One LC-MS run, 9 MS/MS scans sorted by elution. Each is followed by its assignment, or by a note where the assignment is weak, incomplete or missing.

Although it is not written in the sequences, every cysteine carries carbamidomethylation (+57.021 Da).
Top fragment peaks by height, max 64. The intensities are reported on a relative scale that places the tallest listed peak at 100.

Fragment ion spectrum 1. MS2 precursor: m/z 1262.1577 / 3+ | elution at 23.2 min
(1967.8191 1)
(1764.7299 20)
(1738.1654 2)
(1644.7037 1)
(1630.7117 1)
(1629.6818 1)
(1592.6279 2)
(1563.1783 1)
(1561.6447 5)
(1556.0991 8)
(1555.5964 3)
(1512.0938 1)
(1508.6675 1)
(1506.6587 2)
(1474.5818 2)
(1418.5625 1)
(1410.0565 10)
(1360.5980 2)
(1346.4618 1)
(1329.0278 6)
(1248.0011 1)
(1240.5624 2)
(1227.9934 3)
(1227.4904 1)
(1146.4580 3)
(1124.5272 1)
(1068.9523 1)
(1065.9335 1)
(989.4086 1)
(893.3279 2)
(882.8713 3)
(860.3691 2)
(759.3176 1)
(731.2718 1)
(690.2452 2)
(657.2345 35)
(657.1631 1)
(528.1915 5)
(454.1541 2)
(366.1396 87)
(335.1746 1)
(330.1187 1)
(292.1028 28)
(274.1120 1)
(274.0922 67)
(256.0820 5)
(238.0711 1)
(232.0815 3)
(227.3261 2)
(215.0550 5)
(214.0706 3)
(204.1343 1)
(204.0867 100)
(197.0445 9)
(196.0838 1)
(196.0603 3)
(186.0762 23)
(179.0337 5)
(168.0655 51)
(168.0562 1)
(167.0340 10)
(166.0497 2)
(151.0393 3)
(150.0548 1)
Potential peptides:
* ISEENETTCYMGK carrying about 2223 Da of N-glycan of unsettled composition 0.90
Peak identities:
(1967.8191 1) (Y2)
(1764.7299 20) (Y1)
(1738.1654 2) (none)
(1644.7037 1) (none)
(1630.7117 1) (none)
(1629.6818 1) (none)
(1592.6279 2) (none)
(1563.1783 1) (none)
(1561.6447 5) (Y0)
(1556.0991 8) (none)
(1555.5964 3) (none)
(1512.0938 1) (none)
(1508.6675 1) (none)
(1506.6587 2) (none)
(1474.5818 2) (none)
(1418.5625 1) (none)
(1410.0565 10) (none)
(1360.5980 2) (none)
(1346.4618 1) (none)
(1329.0278 6) (none)
(1248.0011 1) (none)
(1240.5624 2) (none)
(1227.9934 3) (none)
(1227.4904 1) (b_10)
(1146.4580 3) (Y4²⁺)
(1124.5272 1) (none)
(1068.9523 1) (none)
(1065.9335 1) (none)
(989.4086 1) (y_8)
(893.3279 2) (none)
(882.8713 3) (Y1²⁺)
(860.3691 2) (y_7)
(759.3176 1) (y_6)
(731.2718 1) (none)
(690.2452 2) (none)
(657.2345 35) (none)
(657.1631 1) (none)
(528.1915 5) (Hex2HexNAc)
(454.1541 2) (none)
(366.1396 87) (HexHexNAc)
(335.1746 1) (y_3)
(330.1187 1) (none)
(292.1028 28) (none)
(274.1120 1) (none)
(274.0922 67) (none)
(256.0820 5) (none)
(238.0711 1) (none)
(232.0815 3) (none)
(227.3261 2) (none)
(215.0550 5) (none)
(214.0706 3) (none)
(204.1343 1) (y_2)
(204.0867 100) (HexNAc)
(197.0445 9) (none)
(196.0838 1) (none)
(196.0603 3) (none)
(186.0762 23) (HexNAc-H2O)
(179.0337 5) (none)
(168.0655 51) (HexNAc-2H2O)
(168.0562 1) (none)
(167.0340 10) (none)
(166.0497 2) (none)
(151.0393 3) (none)
(150.0548 1) (none)

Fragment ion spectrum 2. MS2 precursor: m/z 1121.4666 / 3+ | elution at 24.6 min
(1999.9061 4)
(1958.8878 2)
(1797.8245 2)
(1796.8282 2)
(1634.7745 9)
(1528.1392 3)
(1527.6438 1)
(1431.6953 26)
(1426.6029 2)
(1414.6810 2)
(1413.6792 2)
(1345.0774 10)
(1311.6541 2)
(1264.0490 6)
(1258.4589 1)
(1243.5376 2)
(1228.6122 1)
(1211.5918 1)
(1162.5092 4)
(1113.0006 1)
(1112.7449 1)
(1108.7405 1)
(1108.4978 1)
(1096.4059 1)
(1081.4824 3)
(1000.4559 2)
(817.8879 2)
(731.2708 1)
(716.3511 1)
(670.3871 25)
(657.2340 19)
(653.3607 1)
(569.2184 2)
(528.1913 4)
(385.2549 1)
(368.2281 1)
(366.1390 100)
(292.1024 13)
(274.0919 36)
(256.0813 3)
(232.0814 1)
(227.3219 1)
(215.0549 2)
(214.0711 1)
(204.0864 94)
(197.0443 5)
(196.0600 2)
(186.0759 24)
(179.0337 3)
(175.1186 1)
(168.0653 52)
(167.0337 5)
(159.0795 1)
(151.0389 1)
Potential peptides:
* ENISDPTSPLR plus an N-glycan near 2134 Da; its composition is open 0.90
Peak identities:
(1999.9061 4) (none)
(1958.8878 2) (Y4)
(1797.8245 2) (Y3 iso1)
(1796.8282 2) (Y3)
(1634.7745 9) (Y2)
(1528.1392 3) (none)
(1527.6438 1) (none)
(1431.6953 26) (Y1)
(1426.6029 2) (none)
(1414.6810 2) (none)
(1413.6792 2) (none)
(1345.0774 10) (none)
(1311.6541 2) (none)
(1264.0490 6) (none)
(1258.4589 1) (none)
(1243.5376 2) (none)
(1228.6122 1) (Y0)
(1211.5918 1) (none)
(1162.5092 4) (none)
(1113.0006 1) (none)
(1112.7449 1) (none)
(1108.7405 1) (none)
(1108.4978 1) (none)
(1096.4059 1) (none)
(1081.4824 3) (none)
(1000.4559 2) (none)
(817.8879 2) (Y2²⁺)
(731.2708 1) (none)
(716.3511 1) (Y1²⁺)
(670.3871 25) (y_6)
(657.2340 19) (none)
(653.3607 1) (y_6-NH3)
(569.2184 2) (none)
(528.1913 4) (Hex2HexNAc)
(385.2549 1) (y_3)
(368.2281 1) (y_3-NH3)
(366.1390 100) (HexHexNAc)
(292.1024 13) (none)
(274.0919 36) (none)
(256.0813 3) (none)
(232.0814 1) (none)
(227.3219 1) (none)
(215.0549 2) (none)
(214.0711 1) (none)
(204.0864 94) (HexNAc)
(197.0443 5) (none)
(196.0600 2) (none)
(186.0759 24) (HexNAc-H2O)
(179.0337 3) (none)
(175.1186 1) (y_1)
(168.0653 52) (HexNAc-2H2O)
(167.0337 5) (none)
(159.0795 1) (none)
(151.0389 1) (none)

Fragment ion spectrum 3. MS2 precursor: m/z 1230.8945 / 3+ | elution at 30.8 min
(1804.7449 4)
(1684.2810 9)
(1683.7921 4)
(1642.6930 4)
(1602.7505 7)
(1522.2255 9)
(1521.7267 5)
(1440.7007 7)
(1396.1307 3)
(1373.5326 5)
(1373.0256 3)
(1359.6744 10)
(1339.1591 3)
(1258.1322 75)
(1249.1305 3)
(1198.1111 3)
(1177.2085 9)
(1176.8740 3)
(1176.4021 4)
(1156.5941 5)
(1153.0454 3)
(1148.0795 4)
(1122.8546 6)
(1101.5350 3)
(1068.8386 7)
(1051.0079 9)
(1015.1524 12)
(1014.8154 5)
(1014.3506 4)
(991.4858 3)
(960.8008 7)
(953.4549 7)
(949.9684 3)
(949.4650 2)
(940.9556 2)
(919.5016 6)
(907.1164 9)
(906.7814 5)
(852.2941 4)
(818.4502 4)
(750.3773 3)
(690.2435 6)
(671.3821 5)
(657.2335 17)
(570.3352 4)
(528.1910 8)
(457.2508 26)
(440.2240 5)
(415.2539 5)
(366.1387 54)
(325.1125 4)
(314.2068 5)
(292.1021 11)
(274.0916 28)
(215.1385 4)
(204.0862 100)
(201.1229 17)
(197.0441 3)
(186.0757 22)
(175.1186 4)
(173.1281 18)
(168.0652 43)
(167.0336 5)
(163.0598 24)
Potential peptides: no confident match

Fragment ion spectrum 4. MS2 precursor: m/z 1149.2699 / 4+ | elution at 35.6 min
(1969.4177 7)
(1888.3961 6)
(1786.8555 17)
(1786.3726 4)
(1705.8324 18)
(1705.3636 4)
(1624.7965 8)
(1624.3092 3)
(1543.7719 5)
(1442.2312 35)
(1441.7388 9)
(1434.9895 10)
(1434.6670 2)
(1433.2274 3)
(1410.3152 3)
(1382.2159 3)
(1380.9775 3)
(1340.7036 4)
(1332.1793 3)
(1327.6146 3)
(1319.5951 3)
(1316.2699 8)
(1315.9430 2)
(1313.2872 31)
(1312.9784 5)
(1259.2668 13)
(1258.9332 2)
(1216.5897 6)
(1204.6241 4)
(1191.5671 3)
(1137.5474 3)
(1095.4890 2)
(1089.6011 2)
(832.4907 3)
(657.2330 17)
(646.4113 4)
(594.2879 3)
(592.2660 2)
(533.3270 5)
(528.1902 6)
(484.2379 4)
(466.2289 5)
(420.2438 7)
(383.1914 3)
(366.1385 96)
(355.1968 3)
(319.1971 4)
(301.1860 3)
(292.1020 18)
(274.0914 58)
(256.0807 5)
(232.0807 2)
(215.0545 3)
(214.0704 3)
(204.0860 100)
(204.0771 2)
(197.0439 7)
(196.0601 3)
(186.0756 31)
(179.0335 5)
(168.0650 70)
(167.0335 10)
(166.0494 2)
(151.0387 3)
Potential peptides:
* MVSHHN(HexNAc4Hex5NeuAc1)LTTGATLINEQWLLTTAK at M+1 0.90
Peak identities:
(1969.4177 7) (none)
(1888.3961 6) (none)
(1786.8555 17) (none)
(1786.3726 4) (none)
(1705.8324 18) (none)
(1705.3636 4) (none)
(1624.7965 8) (none)
(1624.3092 3) (Y3²⁺)
(1543.7719 5) (none)
(1442.2312 35) (Y1²⁺ iso1)
(1441.7388 9) (Y1²⁺)
(1434.9895 10) (none)
(1434.6670 2) (none)
(1433.2274 3) (none)
(1410.3152 3) (none)
(1382.2159 3) (none)
(1380.9775 3) (none)
(1340.7036 4) (none)
(1332.1793 3) (none)
(1327.6146 3) (none)
(1319.5951 3) (none)
(1316.2699 8) (none)
(1315.9430 2) (none)
(1313.2872 31) (none)
(1312.9784 5) (none)
(1259.2668 13) (none)
(1258.9332 2) (none)
(1216.5897 6) (none)
(1204.6241 4) (none)
(1191.5671 3) (none)
(1137.5474 3) (none)
(1095.4890 2) (none)
(1089.6011 2) (y_9)
(832.4907 3) (y_7)
(657.2330 17) (HexHexNAcNeuAc)
(646.4113 4) (y_6)
(594.2879 3) (none)
(592.2660 2) (b_5)
(533.3270 5) (y_5)
(528.1902 6) (Hex2HexNAc)
(484.2379 4) (none)
(466.2289 5) (none)
(420.2438 7) (y_4)
(383.1914 3) (none)
(366.1385 96) (HexHexNAc)
(355.1968 3) (none)
(319.1971 4) (y_3)
(301.1860 3) (y_3-H2O)
(292.1020 18) (NeuAc)
(274.0914 58) (NeuAc-H2O)
(256.0807 5) (none)
(232.0807 2) (none)
(215.0545 3) (none)
(214.0704 3) (none)
(204.0860 100) (HexNAc)
(204.0771 2) (none)
(197.0439 7) (none)
(196.0601 3) (none)
(186.0756 31) (HexNAc-H2O)
(179.0335 5) (none)
(168.0650 70) (HexNAc-2H2O)
(167.0335 10) (none)
(166.0494 2) (none)
(151.0387 3) (none)

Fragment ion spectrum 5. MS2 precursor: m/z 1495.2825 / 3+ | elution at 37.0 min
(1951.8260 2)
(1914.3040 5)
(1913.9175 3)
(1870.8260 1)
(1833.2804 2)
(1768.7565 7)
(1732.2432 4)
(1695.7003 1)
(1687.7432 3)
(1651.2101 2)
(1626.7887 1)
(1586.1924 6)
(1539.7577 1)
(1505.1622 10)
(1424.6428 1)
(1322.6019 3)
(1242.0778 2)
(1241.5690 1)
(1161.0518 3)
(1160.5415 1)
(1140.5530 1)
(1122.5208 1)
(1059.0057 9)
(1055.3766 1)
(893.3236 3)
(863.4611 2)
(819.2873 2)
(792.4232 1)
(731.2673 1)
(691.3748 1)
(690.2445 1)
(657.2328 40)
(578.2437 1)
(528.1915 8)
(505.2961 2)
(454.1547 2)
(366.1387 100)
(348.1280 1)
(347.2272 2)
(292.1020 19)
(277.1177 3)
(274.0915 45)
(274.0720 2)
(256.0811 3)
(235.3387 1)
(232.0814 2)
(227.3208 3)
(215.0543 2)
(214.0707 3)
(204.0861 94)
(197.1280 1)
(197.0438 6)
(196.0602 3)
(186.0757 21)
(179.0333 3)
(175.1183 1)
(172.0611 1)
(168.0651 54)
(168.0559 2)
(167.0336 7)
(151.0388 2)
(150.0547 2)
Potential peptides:
* FEVDSPVYN(HexNAc5Hex6NeuAc2)ATWSASLK 0.90
Peak identities:
(1951.8260 2) (none)
(1914.3040 5) (none)
(1913.9175 3) (Y0)
(1870.8260 1) (none)
(1833.2804 2) (none)
(1768.7565 7) (none)
(1732.2432 4) (none)
(1695.7003 1) (none)
(1687.7432 3) (none)
(1651.2101 2) (none)
(1626.7887 1) (none)
(1586.1924 6) (none)
(1539.7577 1) (none)
(1505.1622 10) (none)
(1424.6428 1) (none)
(1322.6019 3) (Y4²⁺)
(1242.0778 2) (Y3²⁺ iso1)
(1241.5690 1) (Y3²⁺)
(1161.0518 3) (Y2²⁺ iso1)
(1160.5415 1) (Y2²⁺)
(1140.5530 1) (none)
(1122.5208 1) (none)
(1059.0057 9) (Y1²⁺)
(1055.3766 1) (none)
(893.3236 3) (none)
(863.4611 2) (y_8)
(819.2873 2) (none)
(792.4232 1) (y_7)
(731.2673 1) (none)
(691.3748 1) (y_6)
(690.2445 1) (none)
(657.2328 40) (HexHexNAcNeuAc)
(578.2437 1) (b_5)
(528.1915 8) (Hex2HexNAc)
(505.2961 2) (y_5)
(454.1547 2) (none)
(366.1387 100) (HexHexNAc)
(348.1280 1) (none)
(347.2272 2) (y_3)
(292.1020 19) (NeuAc)
(277.1177 3) (b_2)
(274.0915 45) (NeuAc-H2O)
(274.0720 2) (none)
(256.0811 3) (none)
(235.3387 1) (none)
(232.0814 2) (none)
(227.3208 3) (none)
(215.0543 2) (none)
(214.0707 3) (none)
(204.0861 94) (HexNAc)
(197.1280 1) (int. PV)
(197.0438 6) (none)
(196.0602 3) (none)
(186.0757 21) (HexNAc-H2O)
(179.0333 3) (none)
(175.1183 1) (none)
(172.0611 1) (none)
(168.0651 54) (HexNAc-2H2O)
(168.0559 2) (none)
(167.0336 7) (none)
(151.0388 2) (none)
(150.0547 2) (none)

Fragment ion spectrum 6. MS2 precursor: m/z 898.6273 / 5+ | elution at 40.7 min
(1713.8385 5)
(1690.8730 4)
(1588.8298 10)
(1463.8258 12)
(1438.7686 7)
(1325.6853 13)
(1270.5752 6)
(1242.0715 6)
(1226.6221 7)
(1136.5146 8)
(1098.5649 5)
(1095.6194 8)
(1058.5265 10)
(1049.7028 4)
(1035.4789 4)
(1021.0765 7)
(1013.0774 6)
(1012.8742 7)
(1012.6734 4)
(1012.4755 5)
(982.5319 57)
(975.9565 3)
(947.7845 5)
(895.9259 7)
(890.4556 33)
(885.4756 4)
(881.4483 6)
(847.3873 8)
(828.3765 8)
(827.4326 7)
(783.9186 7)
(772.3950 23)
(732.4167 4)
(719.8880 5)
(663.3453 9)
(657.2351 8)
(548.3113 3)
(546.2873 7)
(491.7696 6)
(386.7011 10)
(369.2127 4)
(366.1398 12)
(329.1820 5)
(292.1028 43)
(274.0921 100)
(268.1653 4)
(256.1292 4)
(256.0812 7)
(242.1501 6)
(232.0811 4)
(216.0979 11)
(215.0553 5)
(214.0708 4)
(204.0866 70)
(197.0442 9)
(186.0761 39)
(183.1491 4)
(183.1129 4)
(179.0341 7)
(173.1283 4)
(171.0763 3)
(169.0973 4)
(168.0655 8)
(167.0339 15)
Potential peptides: unknown

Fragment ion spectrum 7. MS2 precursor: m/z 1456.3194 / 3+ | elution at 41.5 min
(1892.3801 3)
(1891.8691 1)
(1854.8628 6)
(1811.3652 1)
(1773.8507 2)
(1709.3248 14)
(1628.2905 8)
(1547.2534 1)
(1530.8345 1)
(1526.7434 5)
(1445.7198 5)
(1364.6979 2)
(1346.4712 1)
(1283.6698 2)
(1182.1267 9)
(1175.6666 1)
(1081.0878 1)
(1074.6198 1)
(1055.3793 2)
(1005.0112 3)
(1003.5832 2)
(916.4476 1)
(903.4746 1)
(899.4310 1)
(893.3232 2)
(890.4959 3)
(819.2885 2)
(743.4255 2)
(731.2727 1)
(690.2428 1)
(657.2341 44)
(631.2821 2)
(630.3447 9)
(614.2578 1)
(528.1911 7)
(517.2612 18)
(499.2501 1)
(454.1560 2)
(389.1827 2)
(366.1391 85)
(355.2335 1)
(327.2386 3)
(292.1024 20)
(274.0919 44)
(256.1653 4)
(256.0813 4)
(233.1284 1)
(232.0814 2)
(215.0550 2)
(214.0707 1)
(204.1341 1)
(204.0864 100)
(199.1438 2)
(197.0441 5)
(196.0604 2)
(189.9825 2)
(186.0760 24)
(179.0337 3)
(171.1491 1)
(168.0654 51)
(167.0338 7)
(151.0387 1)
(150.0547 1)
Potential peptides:
* VVGVPYQGN(HexNAc4Hex5NeuAc2)ATALFILPSEGK at M+2 0.90
Peak identities:
(1892.3801 3) (none)
(1891.8691 1) (none)
(1854.8628 6) (none)
(1811.3652 1) (none)
(1773.8507 2) (none)
(1709.3248 14) (none)
(1628.2905 8) (none)
(1547.2534 1) (none)
(1530.8345 1) (b_15)
(1526.7434 5) (Y5²⁺)
(1445.7198 5) (Y4²⁺)
(1364.6979 2) (Y3²⁺)
(1346.4712 1) (none)
(1283.6698 2) (Y2²⁺)
(1182.1267 9) (Y1²⁺)
(1175.6666 1) (y_11)
(1081.0878 1) (none)
(1074.6198 1) (y_10)
(1055.3793 2) (none)
(1005.0112 3) (none)
(1003.5832 2) (y_9)
(916.4476 1) (none)
(903.4746 1) (y_17²⁺)
(899.4310 1) (none)
(893.3232 2) (none)
(890.4959 3) (y_8)
(819.2885 2) (none)
(743.4255 2) (y_7)
(731.2727 1) (none)
(690.2428 1) (none)
(657.2341 44) (HexHexNAcNeuAc)
(631.2821 2) (int. PYQGNA)
(630.3447 9) (y_6)
(614.2578 1) (none)
(528.1911 7) (Hex2HexNAc)
(517.2612 18) (y_5)
(499.2501 1) (y_5-H2O)
(454.1560 2) (none)
(389.1827 2) (int. PYQ)
(366.1391 85) (HexHexNAc)
(355.2335 1) (b_4)
(327.2386 3) (a_4)
(292.1024 20) (NeuAc)
(274.0919 44) (NeuAc-H2O)
(256.1653 4) (b_3)
(256.0813 4) (none)
(233.1284 1) (none)
(232.0814 2) (none)
(215.0550 2) (none)
(214.0707 1) (none)
(204.1341 1) (y_2)
(204.0864 100) (HexNAc)
(199.1438 2) (b_2)
(197.0441 5) (none)
(196.0604 2) (none)
(189.9825 2) (none)
(186.0760 24) (HexNAc-H2O)
(179.0337 3) (none)
(171.1491 1) (a_2)
(168.0654 51) (HexNAc-2H2O)
(167.0338 7) (none)
(151.0387 1) (none)
(150.0547 1) (none)

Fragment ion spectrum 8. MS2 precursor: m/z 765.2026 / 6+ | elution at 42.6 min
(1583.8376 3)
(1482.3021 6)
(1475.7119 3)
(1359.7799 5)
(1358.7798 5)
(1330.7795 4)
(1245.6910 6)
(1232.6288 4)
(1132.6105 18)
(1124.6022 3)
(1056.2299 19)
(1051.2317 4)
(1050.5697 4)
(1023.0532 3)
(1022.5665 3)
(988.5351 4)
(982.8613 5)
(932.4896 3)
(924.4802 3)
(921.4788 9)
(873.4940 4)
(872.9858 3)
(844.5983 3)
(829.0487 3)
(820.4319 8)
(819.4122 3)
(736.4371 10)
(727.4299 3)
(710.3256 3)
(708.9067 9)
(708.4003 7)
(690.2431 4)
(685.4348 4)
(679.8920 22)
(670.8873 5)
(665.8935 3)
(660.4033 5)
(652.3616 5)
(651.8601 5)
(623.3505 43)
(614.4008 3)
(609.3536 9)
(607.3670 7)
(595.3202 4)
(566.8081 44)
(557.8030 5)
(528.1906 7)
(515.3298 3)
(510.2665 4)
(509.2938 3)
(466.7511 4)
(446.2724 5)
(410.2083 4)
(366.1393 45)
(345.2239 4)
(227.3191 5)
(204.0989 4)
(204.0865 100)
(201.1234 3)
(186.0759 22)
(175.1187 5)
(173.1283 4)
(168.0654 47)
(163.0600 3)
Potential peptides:
* LSLHRPALEDLLLGSEAN(HexNAc4Hex5)LTCTLTGLR 0.90
Peak identities:
(1583.8376 3) (Y1²⁺)
(1482.3021 6) (Y0²⁺)
(1475.7119 3) (y_14-NH3)
(1359.7799 5) (b_12 iso1)
(1358.7798 5) (b_12)
(1330.7795 4) (a_12)
(1245.6910 6) (b_11)
(1232.6288 4) (none)
(1132.6105 18) (b_10)
(1124.6022 3) (none)
(1056.2299 19) (Y1³⁺)
(1051.2317 4) (none)
(1050.5697 4) (none)
(1023.0532 3) (none)
(1022.5665 3) (none)
(988.5351 4) (Y0³⁺)
(982.8613 5) (none)
(932.4896 3) (none)
(924.4802 3) (none)
(921.4788 9) (y_8)
(873.4940 4) (b_16²⁺ iso1)
(872.9858 3) (b_16²⁺)
(844.5983 3) (none)
(829.0487 3) (none)
(820.4319 8) (y_7)
(819.4122 3) (none)
(736.4371 10) (b_13²⁺)
(727.4299 3) (b_13-H2O²⁺)
(710.3256 3) (none)
(708.9067 9) (none)
(708.4003 7) (none)
(690.2431 4) (none)
(685.4348 4) (none)
(679.8920 22) (b_12²⁺)
(670.8873 5) (b_12-H2O²⁺)
(665.8935 3) (none)
(660.4033 5) (y_6)
(652.3616 5) (none)
(651.8601 5) (none)
(623.3505 43) (b_11²⁺)
(614.4008 3) (none)
(609.3536 9) (none)
(607.3670 7) (b_5)
(595.3202 4) (none)
(566.8081 44) (b_10²⁺)
(557.8030 5) (b_10-H2O²⁺)
(528.1906 7) (Hex2HexNAc)
(515.3298 3) (none)
(510.2665 4) (none)
(509.2938 3) (b_9²⁺)
(466.7511 4) (none)
(446.2724 5) (y_4)
(410.2083 4) (none)
(366.1393 45) (HexHexNAc)
(345.2239 4) (y_3)
(227.3191 5) (none)
(204.0989 4) (none)
(204.0865 100) (HexNAc)
(201.1234 3) (b_2)
(186.0759 22) (HexNAc-H2O)
(175.1187 5) (y_1)
(173.1283 4) (a_2)
(168.0654 47) (HexNAc-2H2O)
(163.0600 3) (none)

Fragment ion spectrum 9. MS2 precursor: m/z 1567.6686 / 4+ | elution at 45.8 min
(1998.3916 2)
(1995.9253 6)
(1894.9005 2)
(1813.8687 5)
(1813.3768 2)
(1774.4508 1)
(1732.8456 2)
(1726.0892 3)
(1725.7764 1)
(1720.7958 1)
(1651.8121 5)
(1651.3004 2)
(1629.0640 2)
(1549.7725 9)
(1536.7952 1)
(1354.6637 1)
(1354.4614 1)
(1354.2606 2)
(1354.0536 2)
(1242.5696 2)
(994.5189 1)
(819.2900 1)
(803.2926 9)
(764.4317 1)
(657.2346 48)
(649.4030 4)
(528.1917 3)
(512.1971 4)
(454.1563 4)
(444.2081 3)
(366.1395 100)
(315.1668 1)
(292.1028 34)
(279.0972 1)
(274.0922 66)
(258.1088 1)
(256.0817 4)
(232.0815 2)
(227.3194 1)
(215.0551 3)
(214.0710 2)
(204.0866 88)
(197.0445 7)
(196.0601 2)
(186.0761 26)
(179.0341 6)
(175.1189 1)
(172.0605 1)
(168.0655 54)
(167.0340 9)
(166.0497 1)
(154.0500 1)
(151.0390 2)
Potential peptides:
* SVQEIQATFFYFTPN(HexNAc6Hex7Fuc1NeuAc3)KTEDTIFLR 0.90
Peak identities:
(1998.3916 2) (none)
(1995.9253 6) (none)
(1894.9005 2) (none)
(1813.8687 5) (Y4²⁺ iso1)
(1813.3768 2) (Y4²⁺)
(1774.4508 1) (none)
(1732.8456 2) (none)
(1726.0892 3) (none)
(1725.7764 1) (none)
(1720.7958 1) (none)
(1651.8121 5) (Y2²⁺ iso1)
(1651.3004 2) (Y2²⁺)
(1629.0640 2) (none)
(1549.7725 9) (Y1²⁺)
(1536.7952 1) (none)
(1354.6637 1) (none)
(1354.4614 1) (none)
(1354.2606 2) (none)
(1354.0536 2) (none)
(1242.5696 2) (none)
(994.5189 1) (y_8)
(819.2900 1) (none)
(803.2926 9) (none)
(764.4317 1) (y_6)
(657.2346 48) (HexHexNAcNeuAc)
(649.4030 4) (y_5)
(528.1917 3) (Hex2HexNAc)
(512.1971 4) (HexHexNAcFuc)
(454.1563 4) (none)
(444.2081 3) (b_4)
(366.1395 100) (HexHexNAc)
(315.1668 1) (b_3)
(292.1028 34) (NeuAc)
(279.0972 1) (none)
(274.0922 66) (NeuAc-H2O)
(258.1088 1) (int. QE)
(256.0817 4) (none)
(232.0815 2) (none)
(227.3194 1) (none)
(215.0551 3) (none)
(214.0710 2) (none)
(204.0866 88) (HexNAc)
(197.0445 7) (none)
(196.0601 2) (none)
(186.0761 26) (HexNAc-H2O)
(179.0341 6) (none)
(175.1189 1) (y_1)
(172.0605 1) (none)
(168.0655 54) (HexNAc-2H2O)
(167.0340 9) (none)
(166.0497 1) (none)
(154.0500 1) (none)
(151.0390 2) (none)

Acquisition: Proteins digested either in solution (ISD) or by protein aggregation capture (PAC); optional plasma pretreatments coded SMSC and RPR; LC-MS/MS proteomics. Proteins were digested with trypsin. Fragmentation = HCD.